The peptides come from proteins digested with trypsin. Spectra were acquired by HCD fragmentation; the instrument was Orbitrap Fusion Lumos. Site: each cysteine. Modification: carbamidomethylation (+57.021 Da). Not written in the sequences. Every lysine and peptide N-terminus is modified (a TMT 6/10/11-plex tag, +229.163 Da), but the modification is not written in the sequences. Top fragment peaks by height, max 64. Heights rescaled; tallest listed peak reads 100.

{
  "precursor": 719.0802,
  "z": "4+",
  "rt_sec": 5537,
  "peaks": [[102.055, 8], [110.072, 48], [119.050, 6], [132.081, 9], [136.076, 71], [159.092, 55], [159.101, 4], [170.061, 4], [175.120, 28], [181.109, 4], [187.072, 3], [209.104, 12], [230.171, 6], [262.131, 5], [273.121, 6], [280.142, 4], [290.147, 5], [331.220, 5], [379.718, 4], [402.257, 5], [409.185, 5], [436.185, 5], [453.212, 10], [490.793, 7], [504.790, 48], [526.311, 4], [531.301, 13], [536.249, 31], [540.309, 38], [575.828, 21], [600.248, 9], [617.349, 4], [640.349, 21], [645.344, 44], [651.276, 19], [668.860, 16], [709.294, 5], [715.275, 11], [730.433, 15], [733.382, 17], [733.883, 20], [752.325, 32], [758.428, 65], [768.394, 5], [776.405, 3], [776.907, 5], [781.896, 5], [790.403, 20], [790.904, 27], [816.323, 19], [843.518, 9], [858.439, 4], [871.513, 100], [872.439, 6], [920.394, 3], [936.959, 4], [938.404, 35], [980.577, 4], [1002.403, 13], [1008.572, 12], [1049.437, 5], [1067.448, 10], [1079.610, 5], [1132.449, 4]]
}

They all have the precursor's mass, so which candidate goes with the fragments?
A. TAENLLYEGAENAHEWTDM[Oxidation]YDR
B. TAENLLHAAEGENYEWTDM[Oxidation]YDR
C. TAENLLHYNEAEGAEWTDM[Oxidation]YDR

Best fit: B
Ion types: b and y; matched: 13 for A, 22 for B and 15 for C.

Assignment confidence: near certain, 99%
Fragment matches: {"871.513": "b6", "136.076": "imm Y", "758.428": "b5", "159.092": "imm W", "504.790": "b7 2+", "110.072": "imm H", "645.344": "b4", "540.309": "b8 2+", "938.404": "y7-CH4SO", "752.325": "y6-CH4SO", "536.249": "y4-CH4SO", "175.120": "y1", "790.904": "b13 2+ isotope", "640.349": "b10 2+", "575.828": "b9 2+", "733.883": "b12 2+ isotope", "790.403": "b13 2+", "651.276": "y5-CH4SO", "816.323": "y6", "733.382": "b12 2+", "668.860": "b11 2+", "730.433": "a5", "1002.403": "y7", "531.301": "b3", "1008.572": "b7", "209.104": "HA internal", "715.275": "y5", "1067.448": "y8-CH4SO", "453.212": "y3", "600.248": "y4", "843.518": "a6", "102.055": "imm E", "230.171": "tag ion", "273.121": "y2-NH3", "290.147": "y2", "409.185": "HAAE internal", "331.220": "b1", "781.896": "b13-NH3 2+", "1079.610": "b8", "436.185": "y3-NH3", "402.257": "b2", "1049.437": "y17-H2O 2+", "280.142": "HAA internal", "980.577": "a7", "181.109": "HA-CO internal", "617.349": "a4", "187.072": "EG internal"}